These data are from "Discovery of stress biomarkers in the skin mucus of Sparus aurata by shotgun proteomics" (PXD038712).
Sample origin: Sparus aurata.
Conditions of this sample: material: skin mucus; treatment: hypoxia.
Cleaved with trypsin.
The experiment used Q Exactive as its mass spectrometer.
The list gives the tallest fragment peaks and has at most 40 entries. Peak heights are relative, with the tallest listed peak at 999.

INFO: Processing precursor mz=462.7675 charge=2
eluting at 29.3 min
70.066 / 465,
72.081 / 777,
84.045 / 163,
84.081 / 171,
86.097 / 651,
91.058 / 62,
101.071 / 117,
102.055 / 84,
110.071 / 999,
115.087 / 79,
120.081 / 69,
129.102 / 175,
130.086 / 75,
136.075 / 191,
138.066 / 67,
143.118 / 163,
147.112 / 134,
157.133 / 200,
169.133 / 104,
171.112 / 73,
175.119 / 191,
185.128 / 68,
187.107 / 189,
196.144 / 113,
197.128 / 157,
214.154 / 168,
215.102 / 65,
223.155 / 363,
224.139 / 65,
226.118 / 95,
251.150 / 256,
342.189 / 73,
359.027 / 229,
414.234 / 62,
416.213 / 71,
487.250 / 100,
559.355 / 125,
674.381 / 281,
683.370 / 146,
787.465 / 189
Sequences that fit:
  HLDTVALR (confident, 99%)
Modifications: none | Chemical formula: C40H69N13O12 | Calculated mass: 923.5189 Da | Precursor mass error: +1.7 ppm | Backbone bonds with an ion: 4 of 7 | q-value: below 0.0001 | Observed mass: 923.520 Da
Peak annotations:
110.07	immonium H
72.08	immonium V
86.10	immonium L/I
223.16	a2
674.38	y6
251.15	b2
157.13	int. AL-28
175.12	y1
787.47	y7
143.12	int. VA-28
559.36	y5
171.11	int. VA
185.13	int. AL